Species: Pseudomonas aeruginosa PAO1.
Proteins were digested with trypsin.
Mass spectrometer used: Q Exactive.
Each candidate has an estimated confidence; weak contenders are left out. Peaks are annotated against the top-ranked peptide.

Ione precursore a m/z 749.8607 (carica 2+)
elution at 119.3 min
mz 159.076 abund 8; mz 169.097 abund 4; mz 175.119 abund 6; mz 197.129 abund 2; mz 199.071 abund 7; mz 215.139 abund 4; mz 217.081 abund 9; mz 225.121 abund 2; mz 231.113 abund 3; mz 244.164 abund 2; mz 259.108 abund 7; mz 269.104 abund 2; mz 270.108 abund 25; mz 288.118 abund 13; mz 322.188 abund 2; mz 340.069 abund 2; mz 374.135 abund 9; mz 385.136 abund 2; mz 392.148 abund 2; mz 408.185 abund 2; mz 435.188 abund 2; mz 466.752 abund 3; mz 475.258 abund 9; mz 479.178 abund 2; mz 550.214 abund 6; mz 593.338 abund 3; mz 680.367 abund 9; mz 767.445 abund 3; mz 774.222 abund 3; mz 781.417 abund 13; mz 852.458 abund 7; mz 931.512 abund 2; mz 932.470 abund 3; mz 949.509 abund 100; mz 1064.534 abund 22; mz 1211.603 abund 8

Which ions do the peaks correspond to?
y1 175.119
y2 322.188
y5 593.338
y6 680.367
y7 781.417
y8 852.458
y9 949.509
y9++ 475.258
y10 1064.534
y11 1211.603
b2 159.076
b3 288.118
b4 435.188
b5 550.214
b3-H2O 270.108
int PA 169.097
int SE-H2O 199.071
int SE 217.081
int SEFD 479.178

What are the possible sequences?
ASEFDPATSTAVFR
How sure: high, 99%